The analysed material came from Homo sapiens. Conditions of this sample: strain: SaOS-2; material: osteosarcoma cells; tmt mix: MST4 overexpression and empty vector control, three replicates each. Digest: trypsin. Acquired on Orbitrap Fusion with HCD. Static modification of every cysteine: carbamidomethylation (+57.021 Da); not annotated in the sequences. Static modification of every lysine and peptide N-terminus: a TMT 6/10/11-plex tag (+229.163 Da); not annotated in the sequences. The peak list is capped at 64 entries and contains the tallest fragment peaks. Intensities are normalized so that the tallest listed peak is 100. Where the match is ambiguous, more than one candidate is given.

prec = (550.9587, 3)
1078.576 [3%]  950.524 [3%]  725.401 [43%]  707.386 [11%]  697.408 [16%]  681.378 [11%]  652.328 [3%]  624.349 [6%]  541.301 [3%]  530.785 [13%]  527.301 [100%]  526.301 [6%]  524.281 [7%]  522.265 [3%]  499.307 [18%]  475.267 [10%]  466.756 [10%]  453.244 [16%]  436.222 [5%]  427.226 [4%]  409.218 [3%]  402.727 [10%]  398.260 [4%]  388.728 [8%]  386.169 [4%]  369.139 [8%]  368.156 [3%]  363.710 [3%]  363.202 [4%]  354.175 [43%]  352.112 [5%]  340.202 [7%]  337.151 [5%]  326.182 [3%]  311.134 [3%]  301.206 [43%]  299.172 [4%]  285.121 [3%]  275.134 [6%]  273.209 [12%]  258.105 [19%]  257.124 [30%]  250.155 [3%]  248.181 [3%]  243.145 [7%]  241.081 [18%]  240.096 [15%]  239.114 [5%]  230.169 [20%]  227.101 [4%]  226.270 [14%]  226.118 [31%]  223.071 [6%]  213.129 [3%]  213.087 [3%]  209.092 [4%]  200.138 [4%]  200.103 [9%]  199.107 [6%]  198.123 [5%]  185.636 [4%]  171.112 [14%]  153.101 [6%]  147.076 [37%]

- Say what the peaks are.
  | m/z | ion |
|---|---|
| 147.08 | y1 +Q |
| 275.13 | y2 +Q |
| 301.21 | b1 +A |
| 398.26 | b2 +P |
| 527.30 | b3 +E |
| 624.35 | b4 +P |
| 725.40 | b5 +T |
| 1078.58 | b8 +PQQ |
| 257.12 | y2-H2O |
| 258.11 | y2-NH3 |
| 386.17 | y3-NH3 |
| 707.39 | b5-H2O |
| 273.21 | a1 |
| 499.31 | a3 |
| 697.41 | a5 |
| 171.11 | VA internal |
| 198.12 | PQ-CO internal |
| 199.11 | PT internal |
| 200.10 | AQ internal |
| 209.09 | PE-H2O internal |
| 226.12 | PQ internal |
| 227.10 | PE internal |
| 299.17 | QVA internal |
| 354.18 | PQQ internal |
| 427.23 | QQVA internal |
| 453.24 | PQQV internal |
| 524.28 | PQQVA internal |
| 230.17 | whole tag |

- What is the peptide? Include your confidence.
  APEPTPQQVAQQQ (confident, 99%)

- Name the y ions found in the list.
  y1 and y2.

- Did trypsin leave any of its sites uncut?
  No site was missed.

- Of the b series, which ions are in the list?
  b1, b2, b3, b4, b5 and b8.